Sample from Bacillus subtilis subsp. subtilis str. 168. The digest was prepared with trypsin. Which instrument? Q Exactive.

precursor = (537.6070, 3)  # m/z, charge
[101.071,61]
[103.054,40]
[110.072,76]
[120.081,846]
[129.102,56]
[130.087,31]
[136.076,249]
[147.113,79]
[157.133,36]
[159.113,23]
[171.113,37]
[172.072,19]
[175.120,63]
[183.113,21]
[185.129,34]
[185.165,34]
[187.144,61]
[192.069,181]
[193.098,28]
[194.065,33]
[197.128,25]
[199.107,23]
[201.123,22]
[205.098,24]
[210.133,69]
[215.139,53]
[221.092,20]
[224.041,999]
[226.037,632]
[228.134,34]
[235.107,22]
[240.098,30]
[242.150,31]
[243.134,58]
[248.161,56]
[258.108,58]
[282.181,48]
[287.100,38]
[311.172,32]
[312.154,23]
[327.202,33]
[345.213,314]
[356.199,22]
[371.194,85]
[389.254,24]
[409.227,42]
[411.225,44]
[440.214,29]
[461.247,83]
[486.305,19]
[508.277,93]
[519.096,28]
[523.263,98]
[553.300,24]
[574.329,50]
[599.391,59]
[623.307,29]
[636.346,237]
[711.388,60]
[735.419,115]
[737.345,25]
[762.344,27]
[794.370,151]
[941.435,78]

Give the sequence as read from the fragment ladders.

Taking the precursor at m/z 537.6070 with its charge of 3+, we get a neutral mass of 1609.799 Da.

In the y series, reading runs from the C-terminus and begins at water plus a proton (19.018):
y1 147.113: +128.095 = K
y2 248.161: +101.048 = T
y3 345.213: +97.052 = P
y4 508.277: +163.064 = Y
y5 623.307: +115.030 = D
y6 737.345: +114.038 = N
y7 794.370: +57.025 = G
y8 941.435: +147.065 = F
Gap from the last y ion to MH+: 669.37 = an unresolved gap

The b-ion series, read from the N-terminus, with a start of 1.007 (one proton):
b2 243.134: +242.127 = a gap (could be E + L/I, or K + N, in either order)
b3 371.194: +128.060 = Q

Across the two ladders, b 371.194 to the complement of y 941.435: 299.18 = an unresolved gap

Reading, N- to C-terminus: [gap 242.127]Q[gap 299.18]FGNDYPTK (unresolved stretches are given as masses).

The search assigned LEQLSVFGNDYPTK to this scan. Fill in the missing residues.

242.127 = LE (calculated 242.127)
299.18 = LSV (calculated 299.185)
The whole peptide comes to 1609.799 Da, against 1609.799 measured.

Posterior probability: 0.99
What each peak is:
F immonium 120.081
y3 345.213
Y immonium 136.076
y7 794.370
y4 508.277
b3 371.194
y1 147.113
y8 941.435
Q immonium 101.071
b2 243.134
y1-H2O 129.102
y2 248.161
a2 215.139
int GND 287.100
y3-H2O 327.202
y1-NH3 130.087
y5 623.307
y6 737.345
b5-H2O 553.300
y5(2+) 312.154